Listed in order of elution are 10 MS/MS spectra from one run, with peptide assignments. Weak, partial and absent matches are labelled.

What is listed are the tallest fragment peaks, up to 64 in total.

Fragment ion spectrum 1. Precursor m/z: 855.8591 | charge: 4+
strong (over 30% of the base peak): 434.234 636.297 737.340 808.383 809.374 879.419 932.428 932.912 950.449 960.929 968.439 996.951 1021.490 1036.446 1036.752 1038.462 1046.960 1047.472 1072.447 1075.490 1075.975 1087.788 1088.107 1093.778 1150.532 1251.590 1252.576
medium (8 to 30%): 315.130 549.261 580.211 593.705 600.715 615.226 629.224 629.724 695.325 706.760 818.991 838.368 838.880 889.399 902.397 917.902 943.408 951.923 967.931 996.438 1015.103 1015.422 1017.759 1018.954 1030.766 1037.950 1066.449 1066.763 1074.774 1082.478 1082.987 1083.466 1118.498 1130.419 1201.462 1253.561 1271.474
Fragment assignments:
mz,ion
315.130,b4
434.234,y4
549.261,y5
600.715,b13 2+
636.297,y6
737.340,y7
808.383,y8
879.419,y9
932.428,y10-H2O
950.449,y10
951.923,y19-H2O 2+
960.929,y19 2+
996.438,y20 2+
1021.490,y11
1037.950,y21-H2O 2+
1038.462,y21-NH3 2+
1046.960,y21 2+
1075.490,y22 2+
1150.532,y12
1251.590,y13
1271.474,b14
Peptide matches:
  AAGDGDDDHAGM(ox)AAGTASTTGEH(cam)TEAAAATSDSTAR | very low
  AAGDGDDDH(cam)AGM(ox)AAGTASTTGEHTEAAAATSDSTAR | very low
  AAGDGDDD(cam)HAGM(ox)AAGTASTTGEHTEAAAATSDSTAR | very low
  AAGDGD(cam)DDHAGM(ox)AAGTASTTGEHTEAAAATSDSTAR | very low

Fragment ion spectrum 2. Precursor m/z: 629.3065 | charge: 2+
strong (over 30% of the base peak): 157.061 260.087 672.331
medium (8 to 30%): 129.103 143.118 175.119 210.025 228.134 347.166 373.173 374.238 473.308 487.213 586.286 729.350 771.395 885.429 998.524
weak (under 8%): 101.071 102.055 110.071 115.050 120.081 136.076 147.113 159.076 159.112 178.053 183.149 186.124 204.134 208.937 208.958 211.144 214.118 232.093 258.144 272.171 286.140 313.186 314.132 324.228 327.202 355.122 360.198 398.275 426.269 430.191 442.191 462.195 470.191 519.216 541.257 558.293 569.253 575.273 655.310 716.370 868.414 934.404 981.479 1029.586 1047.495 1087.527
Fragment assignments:
mz,ion
175.119,y1
183.149,internal PL-CO
186.124,internal NV-CO
211.144,internal PL
214.118,internal NV
228.134,internal LN
232.093,a2
258.144,internal D(cam)L-CO
260.087,b2
286.140,internal D(cam)L
327.202,internal LNV
347.166,y3
373.173,b3
462.195,y4
470.191,b4-NH3
487.213,b4
569.253,b5-NH3
575.273,y5
586.286,b5
655.310,y6-NH3
672.331,y6
771.395,y7
868.414,y8-NH3
885.429,y8
998.524,y9
Peptide matches:
  SD(cam)LNVPLDGDR | low
  (cam)-SDLNVPLDGDR | very low

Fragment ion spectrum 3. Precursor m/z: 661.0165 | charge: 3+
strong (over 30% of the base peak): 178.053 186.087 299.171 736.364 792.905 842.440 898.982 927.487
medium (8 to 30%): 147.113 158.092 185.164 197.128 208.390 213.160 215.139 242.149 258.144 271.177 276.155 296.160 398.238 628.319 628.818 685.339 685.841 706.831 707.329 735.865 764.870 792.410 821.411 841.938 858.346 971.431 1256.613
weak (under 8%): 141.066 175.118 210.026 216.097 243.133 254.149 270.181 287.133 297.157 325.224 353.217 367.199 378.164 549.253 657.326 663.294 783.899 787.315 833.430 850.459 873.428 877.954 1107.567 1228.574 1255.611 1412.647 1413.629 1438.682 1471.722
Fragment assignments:
mz,ion
147.113,y1
158.092,a2
186.087,b2
258.144,y2-H2O
270.181,internal GLV
271.177,a3
276.155,y2
299.171,b3
398.238,b4
549.253,y5
628.319,y11 2+
628.818,y11 2+ isotope
663.294,y6
685.339,y12 2+
685.841,y12 2+ isotope
735.865,y13 2+
783.899,y14-NH3 2+
792.410,y14 2+
833.430,y15-NH3 2+
841.938,y15 2+
873.428,y8
1255.611,y11
Peptide matches:
  (cam)-AGLVLTNPERPINSGEEK | medium

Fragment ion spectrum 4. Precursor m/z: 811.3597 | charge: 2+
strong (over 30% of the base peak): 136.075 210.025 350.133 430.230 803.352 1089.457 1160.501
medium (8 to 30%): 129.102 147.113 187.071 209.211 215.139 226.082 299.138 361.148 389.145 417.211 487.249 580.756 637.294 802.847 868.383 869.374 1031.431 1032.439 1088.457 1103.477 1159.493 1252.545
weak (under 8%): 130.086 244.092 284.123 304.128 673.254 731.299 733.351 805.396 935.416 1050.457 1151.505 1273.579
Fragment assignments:
mz,ion
129.102,y1-H2O
130.086,y1-NH3
136.075,immonium Y
147.113,y1
187.071,b2
284.123,internal EPG
350.133,b3
430.230,y4
802.847,prec-NH3 2+
803.352,prec-NH3 2+ isotope
868.383,y7
1031.431,y8
1088.457,y9
1159.493,y10
Peptide matches:
  EGYIAGYH(cam)DEPGEK | very low
  EGYIAGYHD(cam)EPGEK | very low
  EGYIAGYHDE(cam)PGEK | very low

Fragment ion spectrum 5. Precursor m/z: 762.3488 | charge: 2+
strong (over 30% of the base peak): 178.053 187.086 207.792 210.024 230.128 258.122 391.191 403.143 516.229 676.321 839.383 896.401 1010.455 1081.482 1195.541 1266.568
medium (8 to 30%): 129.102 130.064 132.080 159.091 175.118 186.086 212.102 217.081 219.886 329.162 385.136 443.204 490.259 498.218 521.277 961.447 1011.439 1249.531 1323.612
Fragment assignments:
mz,ion
159.091,immonium W
175.118,y1
186.086,internal AN
217.081,internal SE
230.128,a2
258.122,b2
329.162,b3
391.191,y3
443.204,b4
490.259,y4
676.321,y5
839.383,y6
896.401,y7
1010.455,y8
1081.482,y9
1195.541,y10
1249.531,y11-NH3
1266.568,y11
Peptide matches:
  AWANANGYE(cam)VSER | fairly high
Theoretical neutral mass: 1522.6801 Da | Bonds covered: 10 of 12

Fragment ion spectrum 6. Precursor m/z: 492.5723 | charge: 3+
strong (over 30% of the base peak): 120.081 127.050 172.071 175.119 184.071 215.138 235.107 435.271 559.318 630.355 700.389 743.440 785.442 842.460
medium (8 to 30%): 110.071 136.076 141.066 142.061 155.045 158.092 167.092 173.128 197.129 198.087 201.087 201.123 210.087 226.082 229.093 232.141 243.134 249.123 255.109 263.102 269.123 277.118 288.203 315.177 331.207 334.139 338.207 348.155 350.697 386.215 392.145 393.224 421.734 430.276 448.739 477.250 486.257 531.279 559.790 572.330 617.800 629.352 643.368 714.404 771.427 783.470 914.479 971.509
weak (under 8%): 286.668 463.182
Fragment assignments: no assignments
Peptide matches: unassigned

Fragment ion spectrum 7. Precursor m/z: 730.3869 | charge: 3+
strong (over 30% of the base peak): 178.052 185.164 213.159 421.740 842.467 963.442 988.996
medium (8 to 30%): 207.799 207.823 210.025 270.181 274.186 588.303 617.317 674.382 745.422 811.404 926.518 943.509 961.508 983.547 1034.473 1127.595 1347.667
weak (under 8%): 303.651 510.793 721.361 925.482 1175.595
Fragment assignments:
mz,ion
185.164,a2
213.159,b2
270.181,b3
421.740,y8 2+
617.317,y12-NH3 2+
674.382,y6
745.422,y7
811.404,y17 2+
842.467,y8
943.509,y9
988.996,y21 2+
1175.595,b13
1347.667,b15
Peptide matches:
  LVGANLGSVGAVDATPAANTQIK, carrying a sodium ion in place of a proton (+21.982 Da) at an undetermined site | low

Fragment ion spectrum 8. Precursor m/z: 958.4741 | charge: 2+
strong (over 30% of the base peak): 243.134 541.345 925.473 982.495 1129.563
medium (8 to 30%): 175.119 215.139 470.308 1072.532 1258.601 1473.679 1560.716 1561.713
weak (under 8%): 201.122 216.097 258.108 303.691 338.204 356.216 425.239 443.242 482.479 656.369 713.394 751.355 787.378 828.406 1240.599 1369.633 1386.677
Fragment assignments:
mz,ion
175.119,y1
201.122,internal LS
215.139,a2
216.097,internal SQ
243.134,b2
258.108,internal QE
338.204,b3-H2O
356.216,b3
425.239,b4-H2O
443.242,b4
470.308,y4
541.345,y5
713.394,y6
787.378,b7
828.406,y7
982.495,y9
1129.563,y10
1240.599,y11-H2O
1258.601,y11
1369.633,y12-NH3
1386.677,y12
1473.679,y13
1560.716,y14
1561.713,y14 isotope
Peptide matches:
  ELLSSQEFPGDD(cam)APVVR | very low
  ELLSSQEFPGD(cam)DAPVVR | very low

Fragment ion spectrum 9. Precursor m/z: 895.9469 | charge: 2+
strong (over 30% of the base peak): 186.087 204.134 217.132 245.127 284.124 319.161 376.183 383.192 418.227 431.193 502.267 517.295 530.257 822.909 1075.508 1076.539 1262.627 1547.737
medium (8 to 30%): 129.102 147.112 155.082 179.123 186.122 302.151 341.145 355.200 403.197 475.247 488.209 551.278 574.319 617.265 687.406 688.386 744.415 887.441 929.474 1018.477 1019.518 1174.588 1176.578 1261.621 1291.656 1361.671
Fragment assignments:
mz,ion
129.102,y1-H2O
147.112,y1
155.082,internal PG
186.122,y2-H2O
204.134,y2
217.132,a2
245.127,b2
284.124,internal PGE
302.151,b3
319.161,y3
383.192,internal PGEV
403.197,a4
418.227,y4
431.193,b4
502.267,a5
517.295,y5
530.257,b5
687.406,y7
1075.508,y10
1174.588,y11
1261.621,y12
Peptide matches:
  FPGEVSVSD(cam)EGIVVDGK | very low
  FPGEVSVSDE(cam)GIVVDGK | very low
  FPGEVSVSDEGIVVD(cam)GK | very low

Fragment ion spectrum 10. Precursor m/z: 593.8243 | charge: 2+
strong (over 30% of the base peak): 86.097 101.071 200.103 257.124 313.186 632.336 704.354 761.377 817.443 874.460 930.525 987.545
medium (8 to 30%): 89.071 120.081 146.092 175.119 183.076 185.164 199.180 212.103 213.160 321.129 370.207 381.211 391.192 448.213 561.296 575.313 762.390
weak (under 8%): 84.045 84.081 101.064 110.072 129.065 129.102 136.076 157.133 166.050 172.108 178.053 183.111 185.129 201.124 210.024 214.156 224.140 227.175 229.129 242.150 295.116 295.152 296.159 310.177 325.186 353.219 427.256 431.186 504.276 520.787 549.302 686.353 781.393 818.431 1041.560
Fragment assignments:
mz,ion
84.045,immonium E-H2O
86.097,immonium L/I
101.071,immonium Q
157.133,internal AL-CO
172.108,a2
175.119,y1
183.076,b2-NH3
183.111,internal LS-H2O
185.129,internal AL
199.180,internal LI-CO
200.103,b2
201.124,internal LS
214.156,internal QL-CO
227.175,internal LI
242.150,internal QL
296.159,b3-NH3
313.186,b3
427.256,internal LIEA
431.186,y3-NH3
448.213,y3
549.302,y9-H2O 2+
561.296,y4
632.336,y5
761.377,y6
874.460,y7
987.545,y8
Peptide matches:
  AQLIEALSE(cam)R | medium

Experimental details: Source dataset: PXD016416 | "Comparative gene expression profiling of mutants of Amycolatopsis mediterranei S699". Sample organism: Amycolatopsis mediterranei S699. Sample conditions: material: cells. Proteins were subjected to digestion with trypsin. These spectra were measured on Q Exactive.